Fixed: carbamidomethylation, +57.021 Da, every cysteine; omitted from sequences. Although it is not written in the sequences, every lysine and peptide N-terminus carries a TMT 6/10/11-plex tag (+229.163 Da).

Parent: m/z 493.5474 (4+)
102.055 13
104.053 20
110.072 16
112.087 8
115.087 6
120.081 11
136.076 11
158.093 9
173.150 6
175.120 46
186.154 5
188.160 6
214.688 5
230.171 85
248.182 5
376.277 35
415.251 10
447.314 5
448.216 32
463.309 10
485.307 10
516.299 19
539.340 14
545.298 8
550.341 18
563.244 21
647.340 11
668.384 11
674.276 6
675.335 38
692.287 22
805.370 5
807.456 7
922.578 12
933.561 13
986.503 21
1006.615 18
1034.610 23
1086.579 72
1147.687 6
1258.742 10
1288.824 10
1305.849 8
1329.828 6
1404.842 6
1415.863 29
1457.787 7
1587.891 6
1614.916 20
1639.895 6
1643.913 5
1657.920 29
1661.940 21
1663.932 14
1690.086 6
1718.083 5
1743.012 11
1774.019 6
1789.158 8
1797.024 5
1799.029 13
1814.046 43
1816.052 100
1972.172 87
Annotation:
y1 +K: 376.277
y2 +Y: 539.340
y3 +E: 668.384
b5: 933.561
b6 +T: 1034.610
b7 +L: 1147.687
y4-NH3: 807.456
a6: 1006.615
immonium E: 102.055
immonium M: 104.053
immonium R-NH3: 112.087
immonium Y: 136.076
tag ion: 230.171
Top candidate: MKASGTLREYK, probability 90%
Modified residues: only the fixed ones; Molecular formula: C79[13C]12H154N19[15N]3O23S; Theoretical neutral mass: 1970.1592 Da; Precursor error: +0.7 ppm; Source protein: Large ribosomal subunit protein eL20 (RPL18A, Q02543); Position in protein: 1-11; Organism: Homo sapiens; Residues the ladder does not order: M1-G5

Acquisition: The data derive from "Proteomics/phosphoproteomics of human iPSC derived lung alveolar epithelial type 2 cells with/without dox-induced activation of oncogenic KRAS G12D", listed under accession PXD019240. The specimen is from Homo sapiens. Sample details: strain: iPSC line with NKX2-1 GFP and SFTPC tdTomato reporters; material: iPSC-derived alveolar epithelial type 2 cells; genotype: doxycycline-inducible KRAS G12D in AAVS1; extract: whole proteome; tmt mix: doxycycline vs vehicle. Peptides were produced with trypsin as the protease. Spectrometer: Q Exactive HF-X. The peak lists were processed by MaxQuant, which moves fragments of known charge to their 1+ m/z.